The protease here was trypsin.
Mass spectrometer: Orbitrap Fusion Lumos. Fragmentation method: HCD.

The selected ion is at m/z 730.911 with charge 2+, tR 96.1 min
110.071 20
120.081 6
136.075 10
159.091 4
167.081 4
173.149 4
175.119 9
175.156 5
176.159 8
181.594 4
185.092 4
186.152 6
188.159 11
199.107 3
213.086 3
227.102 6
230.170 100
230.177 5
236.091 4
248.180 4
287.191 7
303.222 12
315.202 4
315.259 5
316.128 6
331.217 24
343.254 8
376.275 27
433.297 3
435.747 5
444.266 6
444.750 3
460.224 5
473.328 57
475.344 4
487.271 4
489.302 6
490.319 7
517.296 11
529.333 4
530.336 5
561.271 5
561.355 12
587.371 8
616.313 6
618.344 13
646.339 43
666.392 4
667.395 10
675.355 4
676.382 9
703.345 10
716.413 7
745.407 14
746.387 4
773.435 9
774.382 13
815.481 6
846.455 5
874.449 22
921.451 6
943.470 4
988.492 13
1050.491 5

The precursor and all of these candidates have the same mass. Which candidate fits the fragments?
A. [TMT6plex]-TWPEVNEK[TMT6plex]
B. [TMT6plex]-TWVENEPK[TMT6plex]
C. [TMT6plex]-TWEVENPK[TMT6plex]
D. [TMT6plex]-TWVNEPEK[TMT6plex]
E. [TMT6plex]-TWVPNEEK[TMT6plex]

Answer: C
Matched fragment ions of the b and y series: 3 for A, 7 for B, 11 for C, 3 for D and 3 for E.

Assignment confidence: 0.99
Fragment assignments:
| m/z | ion |
|---|---|
| 376.28 | y1 |
| 473.33 | y2 |
| 587.37 | y3 |
| 716.41 | y4 |
| 815.48 | y5 |
| 331.22 | b1 |
| 517.30 | b2 |
| 646.34 | b3 |
| 745.41 | b4 |
| 874.45 | b5 |
| 988.49 | b6 |
| 303.22 | a1 |
| 489.30 | a2 |
| 618.34 | a3 |
| 846.46 | a5 |
| 316.13 | int(WE) |
| 159.09 | imm W |
| 230.17 | tag ion |
Looks chimeric with: [TMT6plex]-QEESAFESPSPPDAGGK[TMT6plex], 3+, precursor 731.04. Ions: y2 433.30, b2 487.27, y3 490.32, y4 561.36, b3 616.31, y5 676.38, b4 703.35, y6 773.44, b5 774.38, b6 921.45, b7 1050.49